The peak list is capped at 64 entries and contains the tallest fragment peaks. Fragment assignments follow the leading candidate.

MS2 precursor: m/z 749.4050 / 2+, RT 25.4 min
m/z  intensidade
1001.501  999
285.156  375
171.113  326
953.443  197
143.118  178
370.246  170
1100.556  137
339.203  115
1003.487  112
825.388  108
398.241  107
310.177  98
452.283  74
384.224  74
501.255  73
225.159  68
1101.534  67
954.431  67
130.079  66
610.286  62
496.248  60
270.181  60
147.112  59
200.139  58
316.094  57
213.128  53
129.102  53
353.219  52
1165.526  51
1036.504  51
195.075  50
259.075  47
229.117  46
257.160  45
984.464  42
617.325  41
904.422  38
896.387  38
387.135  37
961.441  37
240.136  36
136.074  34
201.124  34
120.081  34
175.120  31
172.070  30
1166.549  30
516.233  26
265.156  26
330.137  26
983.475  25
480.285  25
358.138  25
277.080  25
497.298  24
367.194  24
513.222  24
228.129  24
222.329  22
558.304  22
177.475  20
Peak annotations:
| m/z | ion |
|---|---|
| 175.120 | y1 +R |
| 617.325 | y5 |
| 1001.501 | y9 |
| 501.255 | y9^2+ |
| 1100.556 | y10 +V |
| 171.113 | b2 +LG |
| 285.156 | b3 +N |
| 398.241 | b4 +I |
| 497.298 | b5 +V |
| 983.475 | y9-H2O |
| 984.464 | y9-NH3 |
| 480.285 | b5-NH3 |
| 143.118 | a2 |
| 257.160 | a3 |
| 370.246 | a4 |
| 172.070 | int GN |
| 384.224 | int GNIV |
Rank 1: LGNIVPGTEQVSQR (confidence 0.90)
Mods: none; Formula: C63H108N20O22; Matched intensity: 54%; Cleavages seen: 6 of 13; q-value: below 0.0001; From protein: Penicillin-binding protein 2x (pbpX, P14677); Protein positions: 241-254; Precursor neutral mass: 1496.795 Da; Residues whose order the peaks leave open: L1-G2, P6-E9, Q10-Q13

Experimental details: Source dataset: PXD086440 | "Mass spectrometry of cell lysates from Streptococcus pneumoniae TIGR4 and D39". Species in the dataset: Streptococcus pneumoniae TIGR4 and Streptococcus pneumoniae D39. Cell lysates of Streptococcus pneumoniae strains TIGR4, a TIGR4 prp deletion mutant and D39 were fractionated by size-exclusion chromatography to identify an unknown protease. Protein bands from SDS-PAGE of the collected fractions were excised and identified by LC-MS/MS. The sample: strain: TIGR4; genotype: wild type; material: cell lysate; extract: size-exclusion fractions 4-5, >10 kDa, SDS-PAGE band. The proteins had been digested by trypsin. Spectrometer: Q Exactive HF.